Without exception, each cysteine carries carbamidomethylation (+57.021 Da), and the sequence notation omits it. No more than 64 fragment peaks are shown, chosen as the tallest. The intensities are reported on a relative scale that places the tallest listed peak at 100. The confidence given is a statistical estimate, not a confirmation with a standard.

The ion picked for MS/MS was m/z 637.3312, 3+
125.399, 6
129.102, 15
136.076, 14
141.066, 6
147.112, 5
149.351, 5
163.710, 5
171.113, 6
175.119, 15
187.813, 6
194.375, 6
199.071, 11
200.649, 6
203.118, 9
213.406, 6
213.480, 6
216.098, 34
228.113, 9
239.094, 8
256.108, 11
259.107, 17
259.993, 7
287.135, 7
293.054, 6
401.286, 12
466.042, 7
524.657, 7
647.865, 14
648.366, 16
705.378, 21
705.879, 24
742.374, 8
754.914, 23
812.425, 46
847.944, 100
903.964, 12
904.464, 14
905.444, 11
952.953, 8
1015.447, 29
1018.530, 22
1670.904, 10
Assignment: SQADVDTAHRLAEDILR (0.90)
Elemental formula: C79H132N26O29 | Share of listed intensity explained: 53% | Cleavages seen: 7 of 16 | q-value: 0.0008 | Source protein: HTH-type transcriptional regulator YjdC (yjdC, P0ACU7) | Residues: 164-180 | Taxon: Escherichia coli
Annotation:
* 175.119 = y1
* 199.071 = b2-NH3
* 216.098 = b2
* 287.135 = b3
* 401.286 = y3
* 647.865 = y11++
* 648.366 = y11++ M+1
* 705.378 = y12++
* 705.879 = y12++ M+1
* 754.914 = y13++
* 812.425 = y14++
* 847.944 = y15++

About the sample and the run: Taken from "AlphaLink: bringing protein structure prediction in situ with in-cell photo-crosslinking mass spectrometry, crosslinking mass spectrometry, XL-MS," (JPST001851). In terms of species, the sample is from Escherichia coli. Conditions of this sample: run type: fraction series; strain: K12; material: cells; treatment: photo-leucine labelling and in-cell UV crosslinking; dose: 0.75 mM photo-leucine; time: 22 h growth; medium: M9 minimal medium with 0.2% glucose; extract: membrane fraction, crosslinked peptides enriched by SCX and SEC; fraction: SCX20_SEC10. Enzyme: trypsin. Data were collected on Orbitrap Fusion Lumos.